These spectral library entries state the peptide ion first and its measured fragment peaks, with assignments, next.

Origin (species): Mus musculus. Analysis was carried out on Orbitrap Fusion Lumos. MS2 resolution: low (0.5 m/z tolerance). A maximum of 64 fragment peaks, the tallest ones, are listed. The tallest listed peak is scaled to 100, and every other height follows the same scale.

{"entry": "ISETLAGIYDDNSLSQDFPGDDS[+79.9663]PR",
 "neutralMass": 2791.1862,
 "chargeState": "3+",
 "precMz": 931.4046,
 "peaks": {"136.05": [100, "Y immonium"], "159.04": 17, "169.08": 18, "175.17": [22, "y1"], "185.17": 18, "195.14": 18, "199.09": 17, "201.10": [21, "b2"], "216.13": 16, "217.13": 16, "227.19": 16, "245.10": 16, "270.14": 16, "272.14": [91, "y2"], "282.10": 17, "284.11": 16, "288.15": 20, "300.19": 26, "310.13": 24, "312.14": [18, "b3-H2O"], "318.14": 17, "330.07": [17, "b3"], "331.17": 18, "341.21": [22, "y3-H3PO4"], "348.12": 17, "363.19": 19, "385.24": 18, "394.16": 18, "395.20": 17, "396.25": 16, "397.21": 22, "412.28": [24, "y7²⁺"], "413.24": [26, "b4-H2O"], "414.18": 16, "421.59": 16, "428.10": 18, "439.20": [19, "y3"], "456.19": [40, "y4-H3PO4"], "470.28": 29, "471.00": 23, "484.25": 23, "514.25": 19, "541.28": 17, "543.26": [36, "y9²⁺"], "544.32": 17, "618.29": 18, "628.26": [21, "y6-H3PO4"], "654.43": [33, "b7-H2O"], "702.66": 21, "725.33": [84, "y7-H3PO4"], "726.31": 51, "727.33": 18, "823.30": [34, "y7"], "824.29": [21, "y7 M+1"], "834.37": 20, "842.48": 21, "854.44": [29, "b16²⁺"], "872.42": [32, "y8-H3PO4"], "939.55": 63, "940.48": 35, "941.42": 20, "987.39": [27, "y9-H3PO4"], "998.49": 18, "1202.55": [17, "y11-H3PO4"]}}
Posterior probability: 99%